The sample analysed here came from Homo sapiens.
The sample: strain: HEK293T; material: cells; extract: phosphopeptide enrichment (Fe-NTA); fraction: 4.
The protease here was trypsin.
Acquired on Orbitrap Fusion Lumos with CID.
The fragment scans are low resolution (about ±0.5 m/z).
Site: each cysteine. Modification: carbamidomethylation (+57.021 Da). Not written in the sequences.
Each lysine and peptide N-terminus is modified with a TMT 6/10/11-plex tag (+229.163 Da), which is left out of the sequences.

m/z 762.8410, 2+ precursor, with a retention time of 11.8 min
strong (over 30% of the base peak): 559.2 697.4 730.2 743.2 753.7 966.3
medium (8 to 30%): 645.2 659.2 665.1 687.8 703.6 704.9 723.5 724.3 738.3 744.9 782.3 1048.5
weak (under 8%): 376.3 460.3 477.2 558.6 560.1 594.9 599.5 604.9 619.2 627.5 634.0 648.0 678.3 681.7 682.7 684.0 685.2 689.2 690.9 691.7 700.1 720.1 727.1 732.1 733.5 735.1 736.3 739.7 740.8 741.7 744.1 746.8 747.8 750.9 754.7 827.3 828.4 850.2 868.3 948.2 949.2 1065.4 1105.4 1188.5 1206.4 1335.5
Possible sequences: {"TEVPGS(+79.97)PAGTEGN": "99%"}
Modified residues: phosphorylation on S6
Monoisotopic mass: 1523.6708 Da
Precursor mass error: -2.2 ppm
Taxon: Homo sapiens
Termini: one end was not made by the enzyme
Labelled peaks: 477.2 y5+, 645.2 y7+, 966.3 y10+, 1065.4 y11+, 460.3 b2+, 559.2 b3+, 1048.5 b8+, 1105.4 b9+, 1335.5 b11+, 868.3 y10-H3PO4+, 782.3 b6-H3PO4+, 1188.5 b10-H2O+, 753.7 parent-H2O++, 560.1 b3+ M+1